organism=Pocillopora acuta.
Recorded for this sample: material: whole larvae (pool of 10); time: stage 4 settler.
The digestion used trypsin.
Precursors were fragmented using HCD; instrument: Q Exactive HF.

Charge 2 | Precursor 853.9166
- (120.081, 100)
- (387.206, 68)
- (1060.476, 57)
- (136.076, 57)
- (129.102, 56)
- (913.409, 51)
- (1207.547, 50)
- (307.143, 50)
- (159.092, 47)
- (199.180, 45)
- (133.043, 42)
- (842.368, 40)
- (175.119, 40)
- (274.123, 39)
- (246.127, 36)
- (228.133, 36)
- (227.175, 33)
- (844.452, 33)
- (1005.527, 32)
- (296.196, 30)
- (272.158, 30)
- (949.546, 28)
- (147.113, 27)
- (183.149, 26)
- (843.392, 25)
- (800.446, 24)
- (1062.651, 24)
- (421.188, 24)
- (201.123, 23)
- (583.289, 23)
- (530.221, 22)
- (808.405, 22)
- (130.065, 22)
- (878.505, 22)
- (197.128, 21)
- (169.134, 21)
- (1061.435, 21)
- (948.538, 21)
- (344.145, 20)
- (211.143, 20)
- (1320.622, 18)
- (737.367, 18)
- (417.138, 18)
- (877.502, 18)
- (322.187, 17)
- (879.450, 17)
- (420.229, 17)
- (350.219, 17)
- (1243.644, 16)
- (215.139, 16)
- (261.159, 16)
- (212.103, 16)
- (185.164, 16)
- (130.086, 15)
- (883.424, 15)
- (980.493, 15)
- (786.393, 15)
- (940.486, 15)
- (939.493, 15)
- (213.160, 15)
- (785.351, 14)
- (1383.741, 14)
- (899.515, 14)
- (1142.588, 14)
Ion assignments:
y1	147.113
y2	307.143
y3	420.229
y4	583.289
y6	785.351
y7	842.368
y8	913.409
y9	1060.476
y10	1207.547
y11	1320.622
b2	227.175
b3	387.206
y1-18	129.102
y1-17	130.086
a2	199.180
int(C[Carbamidomethyl]LF)	421.188
Imm-F	120.081
Imm-C(cam)	133.043
Imm-Y	136.076
Putative peptide: LLC[Carbamidomethyl]LFFAGSDYIC[Carbamidomethyl]K
Estimated probability: 99%
PTMs: carbamidomethylation on C3 and carbamidomethylation on C13
Chemical formula: C79H119N17O21S2
Theoretical neutral mass: 1705.8208 Da
Intensity explained: 44%
Backbone bonds with an ion: 11 of 13
Protein: Secreted protein (PMEA_00013613, A0AAU9WY24)
Measured neutral mass: 1705.819 Da
Residues whose order the peaks leave open: S9-D10